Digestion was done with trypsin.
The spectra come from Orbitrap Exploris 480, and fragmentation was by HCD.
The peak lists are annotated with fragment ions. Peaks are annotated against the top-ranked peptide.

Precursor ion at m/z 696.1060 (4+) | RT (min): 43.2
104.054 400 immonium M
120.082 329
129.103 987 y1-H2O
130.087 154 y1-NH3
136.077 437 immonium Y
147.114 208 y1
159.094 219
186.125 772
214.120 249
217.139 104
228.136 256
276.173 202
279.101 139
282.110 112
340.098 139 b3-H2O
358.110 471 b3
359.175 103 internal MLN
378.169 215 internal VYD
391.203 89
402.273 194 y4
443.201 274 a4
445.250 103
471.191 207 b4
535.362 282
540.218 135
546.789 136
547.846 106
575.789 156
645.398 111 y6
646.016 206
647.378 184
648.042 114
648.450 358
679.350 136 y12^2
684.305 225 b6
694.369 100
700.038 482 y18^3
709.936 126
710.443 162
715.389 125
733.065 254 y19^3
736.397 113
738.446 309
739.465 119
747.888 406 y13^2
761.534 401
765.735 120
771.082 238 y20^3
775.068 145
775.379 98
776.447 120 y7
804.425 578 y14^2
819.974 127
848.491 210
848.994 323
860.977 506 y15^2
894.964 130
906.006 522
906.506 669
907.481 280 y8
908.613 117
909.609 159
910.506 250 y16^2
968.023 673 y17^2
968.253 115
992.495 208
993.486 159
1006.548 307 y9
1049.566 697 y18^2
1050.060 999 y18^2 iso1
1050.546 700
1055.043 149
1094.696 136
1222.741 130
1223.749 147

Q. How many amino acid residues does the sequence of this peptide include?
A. 24 residues.

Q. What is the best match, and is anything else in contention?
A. [-17.0265]-QDMLNVYDVLLHDHVVMMKDAALK
Confidence: high